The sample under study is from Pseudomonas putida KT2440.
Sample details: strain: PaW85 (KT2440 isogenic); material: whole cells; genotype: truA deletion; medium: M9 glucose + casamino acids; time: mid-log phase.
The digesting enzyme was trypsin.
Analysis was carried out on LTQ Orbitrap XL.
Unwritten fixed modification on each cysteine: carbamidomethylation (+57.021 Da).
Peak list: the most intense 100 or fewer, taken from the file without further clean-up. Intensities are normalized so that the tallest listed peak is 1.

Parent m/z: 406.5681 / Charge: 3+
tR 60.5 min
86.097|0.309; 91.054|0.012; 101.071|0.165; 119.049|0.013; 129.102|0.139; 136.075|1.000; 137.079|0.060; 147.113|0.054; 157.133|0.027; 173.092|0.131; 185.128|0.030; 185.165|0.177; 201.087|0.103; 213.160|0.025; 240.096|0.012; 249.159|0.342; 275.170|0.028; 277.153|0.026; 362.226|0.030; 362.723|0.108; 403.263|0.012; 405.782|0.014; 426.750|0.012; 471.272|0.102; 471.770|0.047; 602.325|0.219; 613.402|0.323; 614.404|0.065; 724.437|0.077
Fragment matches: 147.11 is y1 +K, 275.17 is y3 +GA, 403.26 is y4 +K, 613.40 is y6 +PL, 471.27 is y9++ +AEQ, 277.15 is b2 +YL, 129.10 is y1-H2O, 724.44 is y7-NH3, 362.72 is y7-NH3++, 426.75 is y8-H2O++, 249.16 is a2, 157.13 is internal LA-CO, 173.09 is internal AE-CO, 185.13 is internal LA, 201.09 is internal AE, 86.10 is imm. L/I, 101.07 is imm. Q, 136.08 is imm. Y, 137.08 is imm. Y iso1, 471.77 is y9++ iso1, 614.40 is y6 iso1
Interpretation: YLAEQPLKGAK - 0.99
Precursor mass error: +0.7 ppm
Protein match: Adenosylhomocysteinase (ahcY, A5WA09)
Protein positions: 45-55
Protein's organism: Pseudomonas putida
Neutral mass: 1216.682 Da